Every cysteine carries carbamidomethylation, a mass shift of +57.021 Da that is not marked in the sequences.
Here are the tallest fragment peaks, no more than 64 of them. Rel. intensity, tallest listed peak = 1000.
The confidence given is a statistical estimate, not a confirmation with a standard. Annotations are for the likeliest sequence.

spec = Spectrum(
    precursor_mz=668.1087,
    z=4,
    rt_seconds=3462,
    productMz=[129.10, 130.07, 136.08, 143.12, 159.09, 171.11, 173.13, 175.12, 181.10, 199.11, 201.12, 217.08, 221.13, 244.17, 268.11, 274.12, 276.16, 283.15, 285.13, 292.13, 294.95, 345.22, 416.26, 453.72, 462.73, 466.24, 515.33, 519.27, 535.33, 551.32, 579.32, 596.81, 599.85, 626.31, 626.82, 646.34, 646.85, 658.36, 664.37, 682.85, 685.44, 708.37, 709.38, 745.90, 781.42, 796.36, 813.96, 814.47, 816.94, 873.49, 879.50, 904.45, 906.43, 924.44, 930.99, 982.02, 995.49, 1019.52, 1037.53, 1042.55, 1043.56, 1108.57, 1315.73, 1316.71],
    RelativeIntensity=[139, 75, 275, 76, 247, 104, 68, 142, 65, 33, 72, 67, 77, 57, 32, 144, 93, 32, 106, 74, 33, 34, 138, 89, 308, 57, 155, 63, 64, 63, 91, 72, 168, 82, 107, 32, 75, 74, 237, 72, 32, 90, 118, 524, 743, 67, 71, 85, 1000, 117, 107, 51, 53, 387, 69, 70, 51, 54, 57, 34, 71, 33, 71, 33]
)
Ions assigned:
y1	175.12
y3	345.22
y4	416.26
y5	515.33
y7	685.44
y10++	535.33
y11++	599.85
y12++	664.37
y13++	745.90
y14++	781.42
y15++	816.94
y16++	873.49
y17++	930.99
b4	466.24
b5	579.32
b6	708.37
b8	924.44
b8++	462.73
b9	1037.53
b9++	519.27
b10	1108.57
b8-H2O	906.43
b8-H2O++	453.72
b9-H2O	1019.52
internal AV-CO	143.12
internal AV	171.11
internal TD	217.08
immonium Y	136.08
Peptide matches:
1) KHEAIETDIAAYEERVQ(+0.98)AVVAVAR	98%
Elemental formula: C116H189N33O39
Bond coverage: 16 of 23
From protein: Spectrin beta chain, non-erythrocytic 1 (SPTBN1, Q01082)
Organism: Homo sapiens
Neutral mass: 2668.406 Da

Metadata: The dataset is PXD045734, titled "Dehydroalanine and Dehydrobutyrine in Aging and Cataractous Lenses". Sampled organism(s): Homo sapiens. Sample details: material: lens fiber cells; extract: urea-insoluble fraction; lens region: cortex. Peptides were generated by digestion with trypsin. Spectra from Q Exactive, fragmentation method HCD.